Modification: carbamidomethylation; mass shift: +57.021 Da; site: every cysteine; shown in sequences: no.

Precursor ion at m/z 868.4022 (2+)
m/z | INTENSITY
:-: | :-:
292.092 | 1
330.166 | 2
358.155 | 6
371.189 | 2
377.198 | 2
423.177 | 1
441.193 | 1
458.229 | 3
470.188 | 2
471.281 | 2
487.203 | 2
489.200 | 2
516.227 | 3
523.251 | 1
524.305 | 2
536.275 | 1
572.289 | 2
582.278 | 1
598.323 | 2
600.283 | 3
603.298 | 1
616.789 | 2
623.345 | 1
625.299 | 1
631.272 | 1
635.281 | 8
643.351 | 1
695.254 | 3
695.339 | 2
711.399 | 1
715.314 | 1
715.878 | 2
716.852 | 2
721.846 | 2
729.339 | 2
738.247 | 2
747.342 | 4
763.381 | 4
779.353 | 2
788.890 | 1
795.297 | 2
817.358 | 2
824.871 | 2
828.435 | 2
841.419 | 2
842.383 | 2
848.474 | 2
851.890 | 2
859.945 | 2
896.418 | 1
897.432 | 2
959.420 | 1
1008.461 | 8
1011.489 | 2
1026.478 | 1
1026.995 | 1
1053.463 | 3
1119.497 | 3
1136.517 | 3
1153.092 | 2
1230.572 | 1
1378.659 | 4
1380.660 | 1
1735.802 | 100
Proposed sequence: LQ[Deamidated]DEIQNMKEEMAR, probability 98%
Modifications: deamidation on Q2
Formula: C70H118N20O27S2
Error: -1.1 ppm
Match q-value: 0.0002
Observed mass: 1734.790 Da
Residues whose order the peaks leave open: L1-Q2, M12-R14
Peak assignments: {"a(3)": 330.166, "b(3)": 358.155, "y(3)": 377.198, "b(4)": 487.203, "a(5)": 572.289, "b(5)-H2O": 582.278, "b(5)": 600.283, "y(10)-NH3(2+)": 616.789, "y(10)(2+)": 625.299, "y(5)": 635.281, "y(12)(2+)": 747.342, "y(6)": 763.381, "b(7)": 842.383, "y(8)": 1008.461, "y(9)-NH3": 1119.497, "y(9)": 1136.517, "b(10)": 1230.572, "y(11)": 1378.659, "parent": 1735.802}

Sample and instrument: Derived from Homo sapiens. Proteolytic enzyme: trypsin. Spectra from timsTOF Pro. Peaks come from MaxQuant's processed lists, in which most multiply charged fragments are given as 1+.